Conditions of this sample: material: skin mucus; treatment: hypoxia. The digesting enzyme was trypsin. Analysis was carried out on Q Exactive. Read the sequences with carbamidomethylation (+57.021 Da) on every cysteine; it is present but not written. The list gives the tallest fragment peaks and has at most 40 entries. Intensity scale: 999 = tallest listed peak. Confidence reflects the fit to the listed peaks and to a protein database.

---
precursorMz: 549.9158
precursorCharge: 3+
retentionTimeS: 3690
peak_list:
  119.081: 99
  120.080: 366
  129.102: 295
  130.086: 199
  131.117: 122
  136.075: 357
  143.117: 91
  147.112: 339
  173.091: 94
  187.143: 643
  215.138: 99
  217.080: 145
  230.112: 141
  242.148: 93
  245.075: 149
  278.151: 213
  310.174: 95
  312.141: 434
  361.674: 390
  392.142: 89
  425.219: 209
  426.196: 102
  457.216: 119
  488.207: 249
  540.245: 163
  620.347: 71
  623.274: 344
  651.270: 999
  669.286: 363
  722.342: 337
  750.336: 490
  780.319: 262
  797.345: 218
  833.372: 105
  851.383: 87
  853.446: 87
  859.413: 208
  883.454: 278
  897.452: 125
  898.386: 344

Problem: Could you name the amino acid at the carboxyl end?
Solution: Lysine (K).

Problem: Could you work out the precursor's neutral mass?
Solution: It comes to 1646.726 Da, via (m/z − 1.00728) × 3.

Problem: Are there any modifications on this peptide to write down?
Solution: No, none.

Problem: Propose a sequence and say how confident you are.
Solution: SDREYVTQEDFMK
How sure: 0.99
Runners-up: -

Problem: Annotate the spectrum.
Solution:
120.080  imm F
129.102  y1-H2O
130.086  y1-NH3
136.075  imm Y
147.112  y1
217.080  int(ED-CO)
230.112  int(TQ)
245.075  int(ED)
278.151  y2
392.142  int(EDF)
425.219  y3
426.196  b7^2+
488.207  b4
540.245  y4
623.274  a5
651.270  b5
669.286  y5
722.342  a6
750.336  b6
780.319  y6-NH3
797.345  y6
833.372  b7-H2O
851.383  b7
898.386  y7